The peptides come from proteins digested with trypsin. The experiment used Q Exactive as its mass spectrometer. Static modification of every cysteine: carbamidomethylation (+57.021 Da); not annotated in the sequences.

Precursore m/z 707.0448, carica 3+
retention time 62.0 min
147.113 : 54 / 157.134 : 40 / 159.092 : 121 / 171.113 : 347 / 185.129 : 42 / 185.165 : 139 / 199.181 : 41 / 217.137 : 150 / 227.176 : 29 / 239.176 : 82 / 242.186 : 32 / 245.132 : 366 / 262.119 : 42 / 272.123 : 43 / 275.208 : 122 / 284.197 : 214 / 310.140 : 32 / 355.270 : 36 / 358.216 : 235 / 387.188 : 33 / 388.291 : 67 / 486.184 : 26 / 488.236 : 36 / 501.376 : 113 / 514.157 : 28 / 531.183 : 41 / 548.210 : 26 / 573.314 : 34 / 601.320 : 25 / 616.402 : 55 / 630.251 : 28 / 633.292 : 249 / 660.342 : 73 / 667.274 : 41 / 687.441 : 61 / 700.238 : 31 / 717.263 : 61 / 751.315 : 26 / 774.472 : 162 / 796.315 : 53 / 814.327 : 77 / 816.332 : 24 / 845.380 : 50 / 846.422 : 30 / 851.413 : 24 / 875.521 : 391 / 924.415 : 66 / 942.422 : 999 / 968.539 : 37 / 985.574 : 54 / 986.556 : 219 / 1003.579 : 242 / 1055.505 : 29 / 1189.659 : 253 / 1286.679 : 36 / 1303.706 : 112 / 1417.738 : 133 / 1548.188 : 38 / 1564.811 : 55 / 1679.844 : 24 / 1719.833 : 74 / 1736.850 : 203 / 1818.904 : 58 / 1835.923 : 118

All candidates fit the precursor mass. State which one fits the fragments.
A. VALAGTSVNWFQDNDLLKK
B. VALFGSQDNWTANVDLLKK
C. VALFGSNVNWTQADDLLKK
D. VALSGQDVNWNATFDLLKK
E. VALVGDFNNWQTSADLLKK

VALVGDFNNWQTSADLLKK, candidate E.

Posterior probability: 0.99
Peak assignments: 875.52 = y8; 171.11 = b2; 1189.66 = y10; 1003.58 = y9; 986.56 = y9-NH3; 284.20 = b3; 1736.85 = y15; 774.47 = y7; 1417.74 = y12; 275.21 = y2; 159.09 = imm. W; 1835.92 = y16; 501.38 = y4; 1303.71 = y11; 1719.83 = y15-NH3; 388.29 = y3; 687.44 = y6; 1818.90 = y16-NH3; 1564.81 = y13; 616.40 = y5; 985.57 = y9-H2O; 147.11 = y1; 272.12 = VGD internal; 262.12 = FN internal; 185.13 = AL internal; 199.18 = LL-CO internal; 157.13 = AL-CO internal; 355.27 = LLK internal; 1286.68 = y11-NH3; 387.19 = SADL internal; 242.19 = LK internal; 227.18 = LL internal; 1679.84 = y14
Likely also present: MLLIPPDPMEEK, charge 2, m/z 706.86; its peaks: 245.13 = b2; 358.22 = b3; 633.29 = y5; 942.42 = y8; 1055.51 = y9